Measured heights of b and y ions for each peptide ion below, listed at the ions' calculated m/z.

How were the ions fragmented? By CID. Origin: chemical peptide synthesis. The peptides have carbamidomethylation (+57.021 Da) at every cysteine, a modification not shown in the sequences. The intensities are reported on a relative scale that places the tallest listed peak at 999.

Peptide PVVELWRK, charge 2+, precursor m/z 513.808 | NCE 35
147.113	8	y(1)
197.128	361	b(2)
296.197	114	b(3)
301.692	6	y(4)++
303.214	63	y(2)
366.214	7	y(5)++
415.748	378	y(6)++
425.239	175	b(4)
440.756	183	b(7)++
465.282	181	y(7)++
489.293	299	y(3)
538.324	90	b(5)
602.377	312	y(4)
724.403	30	b(6)
731.420	486	y(5)
830.488	999	y(6)
880.504	116	b(7)
929.557	70	y(7)

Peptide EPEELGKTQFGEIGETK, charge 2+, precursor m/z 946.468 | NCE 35
356.145	21	b(3)
377.203	34	y(3)
434.225	294	y(4)
485.188	60	b(4)
504.753	11	y(9)++
506.751	23	b(9)++
547.309	418	y(5)
555.277	14	y(10)++
580.285	220	b(10)++
598.272	116	b(5)
608.796	19	b(11)++
619.325	70	y(11)++
647.836	86	y(12)++
655.293	61	b(6)
673.317	49	b(12)++
676.351	145	y(6)
704.378	163	y(13)++
729.859	16	b(13)++
733.373	355	y(7)
758.370	40	b(14)++
768.899	423	y(14)++
783.388	110	b(7)
822.891	58	b(15)++
833.420	363	y(15)++
873.415	170	b(16)++
880.441	471	y(8)
881.947	969	y(16)++
884.436	90	b(8)
1008.500	226	y(9)
1012.495	80	b(9)
1109.547	999	y(10)
1159.563	99	b(10)
1216.584	44	b(11)
1237.642	260	y(11)
1294.664	788	y(12)
1345.627	133	b(12)
1407.748	226	y(13)
1458.711	145	b(13)
1515.733	47	b(14)
1536.790	49	y(14)
1644.775	105	b(15)
1665.833	3	y(15)
1745.823	31	b(16)

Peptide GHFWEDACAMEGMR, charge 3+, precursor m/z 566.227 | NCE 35
175.119	58	y(1)
195.088	3	b(2)
246.615	19	y(4)++
306.159	86	y(2)
312.136	122	y(5)++
329.143	11	b(5)++
342.156	43	b(3)
347.654	88	y(6)++
363.181	351	y(3)
422.175	196	b(7)++
427.669	287	y(7)++
463.188	100	y(8)++
492.223	562	y(4)
502.190	529	b(8)++
520.702	21	y(9)++
528.235	172	b(4)
537.709	999	b(9)++
585.223	43	y(10)++
603.229	428	b(10)++
623.264	385	y(5)
657.278	50	b(5)
667.750	519	b(11)++
678.263	63	y(11)++
694.301	344	y(6)
696.261	148	b(12)++
751.797	31	y(12)++
761.781	285	b(13)++
772.305	69	b(6)
820.326	22	y(13)++
843.342	127	b(7)
854.332	112	y(7)
925.369	11	y(8)
1003.373	62	b(8)
1040.396	9	y(9)
1074.410	84	b(9)
1205.450	11	b(10)